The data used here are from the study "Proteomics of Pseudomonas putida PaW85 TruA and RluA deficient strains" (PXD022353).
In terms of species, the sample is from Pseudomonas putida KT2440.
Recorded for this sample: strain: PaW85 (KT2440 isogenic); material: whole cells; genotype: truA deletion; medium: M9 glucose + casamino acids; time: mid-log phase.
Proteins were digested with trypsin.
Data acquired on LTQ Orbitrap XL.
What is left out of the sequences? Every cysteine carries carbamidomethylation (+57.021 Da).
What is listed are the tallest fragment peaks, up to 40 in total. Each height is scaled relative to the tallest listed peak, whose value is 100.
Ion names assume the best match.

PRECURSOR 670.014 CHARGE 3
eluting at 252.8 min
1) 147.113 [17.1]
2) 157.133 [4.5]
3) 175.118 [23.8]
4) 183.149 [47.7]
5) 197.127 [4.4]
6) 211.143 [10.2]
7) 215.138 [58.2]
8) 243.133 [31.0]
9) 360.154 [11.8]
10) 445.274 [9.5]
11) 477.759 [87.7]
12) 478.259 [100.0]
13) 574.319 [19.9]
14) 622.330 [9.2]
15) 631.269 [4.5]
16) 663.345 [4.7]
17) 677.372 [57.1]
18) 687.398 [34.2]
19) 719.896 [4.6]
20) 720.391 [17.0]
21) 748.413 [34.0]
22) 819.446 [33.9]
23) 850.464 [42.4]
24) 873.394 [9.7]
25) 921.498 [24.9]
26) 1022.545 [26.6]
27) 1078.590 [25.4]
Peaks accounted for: [(147.113, "y1"), (445.274, "y5"), (574.319, "y6"), (687.398, "y7"), (850.464, "y8"), (921.498, "y9"), (1022.545, "y10"), (243.133, "b2"), (873.394, "b8"), (215.138, "a2"), (360.154, "int(PFD)"), (631.269, "int(PFDEAA)")]
Peptide: IEPFDEAALTAYLEAAGVK
Match confidence: 99%
Mods: none
Chemical formula: C92H142N20O30
Calculated mass: 2007.0201 Da
Intensity explained: 38%
Cleavages seen: 9 of 18
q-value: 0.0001
Source protein: Ring-cleaving dioxygenase (PP_2568, Q88JS9)
Measured neutral mass: 2007.020 Da